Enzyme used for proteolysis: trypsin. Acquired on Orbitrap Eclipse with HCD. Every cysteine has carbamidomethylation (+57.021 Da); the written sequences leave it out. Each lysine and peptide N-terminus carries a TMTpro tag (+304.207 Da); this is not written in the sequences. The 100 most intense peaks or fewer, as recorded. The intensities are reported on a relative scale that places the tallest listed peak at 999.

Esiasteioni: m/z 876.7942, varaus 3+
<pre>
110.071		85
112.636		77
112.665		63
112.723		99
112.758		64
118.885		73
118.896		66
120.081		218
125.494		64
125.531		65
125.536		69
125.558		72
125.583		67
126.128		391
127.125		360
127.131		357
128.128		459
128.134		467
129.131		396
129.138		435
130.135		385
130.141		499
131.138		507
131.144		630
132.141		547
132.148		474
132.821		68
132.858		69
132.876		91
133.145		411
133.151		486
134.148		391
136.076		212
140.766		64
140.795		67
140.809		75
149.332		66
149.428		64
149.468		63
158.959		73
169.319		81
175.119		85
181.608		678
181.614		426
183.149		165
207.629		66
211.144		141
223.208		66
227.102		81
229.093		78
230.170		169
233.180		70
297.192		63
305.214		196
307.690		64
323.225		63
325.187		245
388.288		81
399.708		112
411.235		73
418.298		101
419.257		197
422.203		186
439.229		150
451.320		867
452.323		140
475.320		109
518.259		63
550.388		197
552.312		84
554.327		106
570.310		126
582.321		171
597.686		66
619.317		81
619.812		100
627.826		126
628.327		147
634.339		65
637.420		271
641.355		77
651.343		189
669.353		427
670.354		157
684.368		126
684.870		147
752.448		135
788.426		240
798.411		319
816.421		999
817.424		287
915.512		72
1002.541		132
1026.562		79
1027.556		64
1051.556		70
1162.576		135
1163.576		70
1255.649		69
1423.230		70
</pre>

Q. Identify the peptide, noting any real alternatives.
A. NYSFPLNNLVCSYDSVK
Estimated confidence: very high, 99%

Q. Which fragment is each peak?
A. 816.421 b(4); 451.320 y(1); 131.144 reporter ion; 132.141 reporter ion; 131.138 reporter ion; 130.141 reporter ion; 133.151 reporter ion; 132.148 reporter ion; 128.134 reporter ion; 128.128 reporter ion; 129.138 reporter ion; 669.353 b(3); 133.145 reporter ion; 129.131 reporter ion; 126.128 reporter ion; 134.148 reporter ion; 130.135 reporter ion; 127.125 reporter ion; 127.131 reporter ion; 798.411 b(4)-H2O; 817.424 b(4) M+1; 637.420 y(3); 325.187 int(PLN); 788.426 a(4); 120.081 imm. F; 136.076 imm. Y; 419.257 b(1); 550.388 y(2); 305.214 cleaved tag; 651.343 b(3)-H2O; 582.321 b(2); 670.354 b(3) M+1; 439.229 int(PLNN); 452.323 y(1) M+1; 752.448 y(4); 1162.576 y(7); 1002.541 y(6); 554.327 a(2); 552.312 int(PLNNL); 1026.562 b(6); 641.355 a(3); 915.512 y(5); 1163.576 y(7) M+1

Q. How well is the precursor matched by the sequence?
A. Theoretical m/z 876.7923; mass error +2.2 ppm.

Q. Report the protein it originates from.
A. Deubiquitinating protein VCPIP1 (VCPIP1, Q96JH7), residues 507 to 523.

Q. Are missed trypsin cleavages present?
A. No, none.

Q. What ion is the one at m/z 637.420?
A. The identity of the m/z 637.420 peak is y(3): the last 3 residues (SVK), charge 1+.